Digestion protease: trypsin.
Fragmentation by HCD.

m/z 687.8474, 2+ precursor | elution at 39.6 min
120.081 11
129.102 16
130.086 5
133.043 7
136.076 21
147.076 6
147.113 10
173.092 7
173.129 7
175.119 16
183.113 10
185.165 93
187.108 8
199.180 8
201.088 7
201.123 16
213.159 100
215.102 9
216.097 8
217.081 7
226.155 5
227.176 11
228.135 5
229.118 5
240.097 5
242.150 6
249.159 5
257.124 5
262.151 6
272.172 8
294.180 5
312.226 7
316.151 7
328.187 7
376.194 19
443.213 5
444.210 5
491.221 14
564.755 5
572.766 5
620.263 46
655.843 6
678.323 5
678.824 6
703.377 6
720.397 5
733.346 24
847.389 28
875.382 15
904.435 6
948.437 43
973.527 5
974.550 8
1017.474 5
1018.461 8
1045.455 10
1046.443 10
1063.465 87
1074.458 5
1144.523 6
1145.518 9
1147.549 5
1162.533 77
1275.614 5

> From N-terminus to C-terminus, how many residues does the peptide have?
Peptide length = 12 residues.

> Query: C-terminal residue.
R = arginine.

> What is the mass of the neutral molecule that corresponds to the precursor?
It is 1373.680 Da, since (m/z − 1.00728) × 2 gives that value.

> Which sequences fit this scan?
VLVDTNIEDNSR [99%]

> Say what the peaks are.
y(1) 175.119, a(2) 185.165, int VD-28 187.108, b(2) 213.159, int VD 215.102, int TN 216.097, int DT 217.081, int NI 228.135, y(2) 262.151, b(3) 312.226, int VDT 316.151, int LVD 328.187, y(3) 376.194, int DTNI 444.210, y(4) 491.221, y(10)-18^2 572.766, y(5) 620.263, y(6) 733.346, y(7) 847.389, y(8) 948.437, y(9)-18 1045.455, y(9)-17 1046.443, y(9) 1063.465, y(10)-18 1144.523, y(10) 1162.533, y(11) 1275.614